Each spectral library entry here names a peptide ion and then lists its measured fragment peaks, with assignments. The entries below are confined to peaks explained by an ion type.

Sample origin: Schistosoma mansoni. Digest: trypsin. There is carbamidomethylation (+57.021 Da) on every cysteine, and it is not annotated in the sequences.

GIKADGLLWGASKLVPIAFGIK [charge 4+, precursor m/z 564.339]
171.113 | 3 b2
183.149 | 16 internal-PI-CO
198.124 | 4 internal-SK-H2O
211.144 | 5 internal-PI
216.135 | 9 internal-SK
244.108 | 2 internal-WG
260.198 | 3 y2
276.135 | 7 internal-AFG
282.181 | 9 b3-NH3
286.139 | 2 internal-DGL
315.146 | 2 internal-WGA
315.166 | 2 internal-KAD
317.219 | 8 y3
344.194 | 3 internal-GASK
370.244 | 2 b4
373.234 | 3 y7++
389.218 | 2 internal-IAFG
428.252 | 2 internal-IKAD
457.276 | 13 a5
464.286 | 15 y4
485.272 | 32 b5
535.324 | 29 y5
542.296 | 7 b6
637.364 | 5 b7-H2O
648.410 | 13 y6
655.378 | 25 b7
745.461 | 100 y7
750.452 | 4 b8-H2O
768.465 | 18 b8
844.526 | 23 y8
954.547 | 6 b9
957.607 | 23 y9
1082.599 | 3 b11
1169.628 | 4 b12
Reliability: 0.99

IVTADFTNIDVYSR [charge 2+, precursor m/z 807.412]
120.081 | 80 imm(F)
136.076 | 76 imm(Y)
145.097 | 14 internal-TA-CO
173.092 | 16 internal-TA
173.128 | 16 internal-VT-CO
175.119 | 70 y1
185.165 | 89 a2
201.123 | 25 internal-VT
213.160 | 56 b2
228.134 | 12 internal-NI
229.117 | 15 internal-ID
288.118 | 34 internal-TAD
296.196 | 18 b3-H2O
314.206 | 17 b3
425.214 | 22 y3
524.283 | 86 y4
639.309 | 44 y5
752.395 | 27 y6
866.438 | 44 y7
967.479 | 67 y8
1114.553 | 99 y9
1229.576 | 65 y10
1300.624 | 48 y11
1401.664 | 100 y12
Reliability: 0.99

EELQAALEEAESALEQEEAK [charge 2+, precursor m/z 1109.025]
201.088 | 10 internal-EA
242.150 | 32 internal-LQ
243.135 | 15 internal-EL
259.093 | 38 b2
312.120 | 9 internal-EEA-H2O
313.189 | 15 internal-LQA
329.183 | 15 y3-H2O
330.131 | 9 internal-EEA
347.191 | 10 y3
354.167 | 20 b3-H2O
371.193 | 25 internal-ELQ
372.177 | 19 b3
443.215 | 14 internal-ALEE
476.235 | 17 y4
482.227 | 9 b4-H2O
553.262 | 37 b5-H2O
587.262 | 10 y5-NH3
604.296 | 35 y5
624.300 | 10 b6-H2O
642.310 | 12 b6
715.330 | 11 y6-H2O
733.338 | 47 y6
846.423 | 46 y7
917.462 | 14 y8
1004.489 | 68 y9
1133.532 | 44 y10
1204.568 | 78 y11
1333.610 | 61 y12
1462.652 | 100 y13
1575.730 | 54 y14
1717.797 | 63 y16
Reliability: 0.99

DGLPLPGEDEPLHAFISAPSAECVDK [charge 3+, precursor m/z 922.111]
211.144 | 35 internal-LP
258.145 | 14 a3
262.141 | 8 y2
284.125 | 11 internal-PGE
286.140 | 20 b3
383.192 | 32 b4
399.151 | 15 internal-PGED
468.282 | 11 a5
496.277 | 6 b5
521.237 | 24 y4
528.194 | 14 internal-PGEDE
650.281 | 6 y5
679.391 | 4 internal-PLHAFI
721.319 | 6 y6
808.348 | 5 y7
905.405 | 100 y8
976.437 | 20 y9
1063.476 | 57 y10
1176.557 | 26 y11
1323.622 | 41 y12
1394.659 | 35 y13
1531.718 | 12 y14
1741.839 | 16 y16
2269.024 | 21 y21
Reliability: 0.99

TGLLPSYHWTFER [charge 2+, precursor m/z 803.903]
120.081 | 7 imm(F)
136.076 | 16 imm(Y)
159.076 | 12 b2
175.119 | 10 y1
183.149 | 5 internal-LP-CO
185.092 | 4 internal-PS
211.144 | 7 internal-LP
244.164 | 3 a3
254.149 | 2 b3-H2O
272.159 | 29 b3
324.145 | 3 internal-HW
324.227 | 4 internal-LLP
451.232 | 2 y3
485.212 | 7 internal-PSYH
552.278 | 9 y4
671.291 | 4 internal-PSYHW
738.356 | 18 y5
875.412 | 24 y6
1038.487 | 7 y7
1125.507 | 16 y8
1204.546 | 6 y9-H2O
1222.560 | 100 y9
1335.643 | 6 y10
Reliability: 0.99